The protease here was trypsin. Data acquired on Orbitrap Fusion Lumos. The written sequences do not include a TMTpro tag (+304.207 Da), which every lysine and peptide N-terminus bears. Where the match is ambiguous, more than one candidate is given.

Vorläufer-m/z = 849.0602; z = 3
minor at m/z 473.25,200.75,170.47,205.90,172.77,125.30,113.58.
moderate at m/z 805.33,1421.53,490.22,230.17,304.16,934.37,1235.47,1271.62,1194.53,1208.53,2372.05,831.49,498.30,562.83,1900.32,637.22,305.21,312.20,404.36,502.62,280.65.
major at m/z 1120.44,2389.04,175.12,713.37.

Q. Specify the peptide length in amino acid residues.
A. Peptide length = 17 residues.

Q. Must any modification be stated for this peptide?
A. Modifications to report: none.

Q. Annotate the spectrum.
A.
* 175.12 = y1+
* 304.16 = y2+
* 490.22 = y4+
* 805.33 = y7+
* 934.37 = y8+
* 1120.44 = y10+
* 1235.47 = y11+
* 1421.53 = y13+
* 498.30 = b3++
* 562.83 = b4++
* 713.37 = b7++
* 305.21 = intact tag

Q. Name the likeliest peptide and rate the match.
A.
1. KEEEGEDGEEGEEGEER	high, 99%

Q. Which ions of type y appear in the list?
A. y1, y2, y4, y7, y8, y10, y11 and y13.

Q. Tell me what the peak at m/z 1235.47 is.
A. It is y11+ at m/z 1235.47: the last 11 residues (DGEEGEEGEER), charge 1+.

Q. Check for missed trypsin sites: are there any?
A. Yes, 1: after K1.